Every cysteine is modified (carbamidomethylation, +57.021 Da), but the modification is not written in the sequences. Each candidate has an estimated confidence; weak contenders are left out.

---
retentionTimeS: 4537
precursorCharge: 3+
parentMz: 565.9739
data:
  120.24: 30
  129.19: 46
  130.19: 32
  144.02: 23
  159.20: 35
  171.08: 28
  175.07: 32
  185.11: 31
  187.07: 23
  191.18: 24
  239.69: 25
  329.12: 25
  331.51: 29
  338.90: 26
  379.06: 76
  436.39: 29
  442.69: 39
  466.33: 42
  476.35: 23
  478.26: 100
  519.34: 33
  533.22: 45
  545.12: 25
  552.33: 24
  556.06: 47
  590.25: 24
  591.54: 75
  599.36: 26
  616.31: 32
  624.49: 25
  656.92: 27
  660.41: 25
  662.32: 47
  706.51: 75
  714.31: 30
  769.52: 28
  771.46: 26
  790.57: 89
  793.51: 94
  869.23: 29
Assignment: KSVAFEQLSDIVGFR - 99%
Chemical formula: C77H122N20O23; Mass error: +0.4 ppm; Share of listed intensity explained: 46%; Cleavages seen: 9 of 14; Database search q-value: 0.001; Order taken from the database: K1-F5, G13-F14
Fragment matches: immonium F (120.24); y1 (175.07); y4++ (239.69); b6++ (331.51); y3 (379.06); y4 (478.26); b5 (533.22); y5 (591.54); b6 (662.32); y6 (706.51); b7 (790.57); y7 (793.51)

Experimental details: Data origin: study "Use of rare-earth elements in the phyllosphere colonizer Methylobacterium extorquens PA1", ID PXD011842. The sample was sourced from Methylorubrum extorquens PA1. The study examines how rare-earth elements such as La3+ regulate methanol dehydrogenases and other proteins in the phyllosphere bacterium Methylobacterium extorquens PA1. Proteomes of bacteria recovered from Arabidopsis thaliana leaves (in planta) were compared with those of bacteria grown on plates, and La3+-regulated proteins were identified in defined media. The sample: strain: PA1; material: bacterial cells. Protein digestion was performed with trypsin. Spectra from Orbitrap Fusion, fragmentation method HCD. The fragment scans are low resolution (about ±0.5 m/z).